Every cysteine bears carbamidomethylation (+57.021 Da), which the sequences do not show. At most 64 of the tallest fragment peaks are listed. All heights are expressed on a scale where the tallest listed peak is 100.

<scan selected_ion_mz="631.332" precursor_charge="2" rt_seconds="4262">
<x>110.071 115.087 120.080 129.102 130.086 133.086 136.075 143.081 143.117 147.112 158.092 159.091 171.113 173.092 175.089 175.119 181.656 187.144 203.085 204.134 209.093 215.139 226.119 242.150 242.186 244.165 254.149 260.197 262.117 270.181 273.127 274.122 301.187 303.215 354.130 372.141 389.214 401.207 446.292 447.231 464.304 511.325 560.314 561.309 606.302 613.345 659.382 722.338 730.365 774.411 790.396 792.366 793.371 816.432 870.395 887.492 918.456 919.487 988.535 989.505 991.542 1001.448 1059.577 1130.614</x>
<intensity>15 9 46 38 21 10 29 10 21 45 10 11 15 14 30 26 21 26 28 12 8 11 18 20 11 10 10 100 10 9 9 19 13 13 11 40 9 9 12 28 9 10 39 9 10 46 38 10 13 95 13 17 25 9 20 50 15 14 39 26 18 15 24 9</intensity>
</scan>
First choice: MAATLDVISQGR
Conf.: high, 99%
Alternative assignments: n/a
Protein: Conserved protein (Rv0791c, I6X9T8) | Protein's organism: Mycobacterium tuberculosis
Peak labels: [(175.12, "y1"), (447.23, "y4"), (560.31, "y5"), (659.38, "y6"), (774.41, "y7"), (887.49, "y8"), (988.54, "y9"), (1059.58, "y10"), (1130.61, "y11"), (203.09, "b2"), (274.12, "b3"), (158.09, "y1-NH3"), (175.09, "a2")]

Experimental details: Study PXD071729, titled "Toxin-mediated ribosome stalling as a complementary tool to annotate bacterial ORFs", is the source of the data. Source species: Mycobacterium tuberculosis H37Rv. Peptides were generated by digestion with trypsin. MS/MS acquired on Orbitrap Eclipse.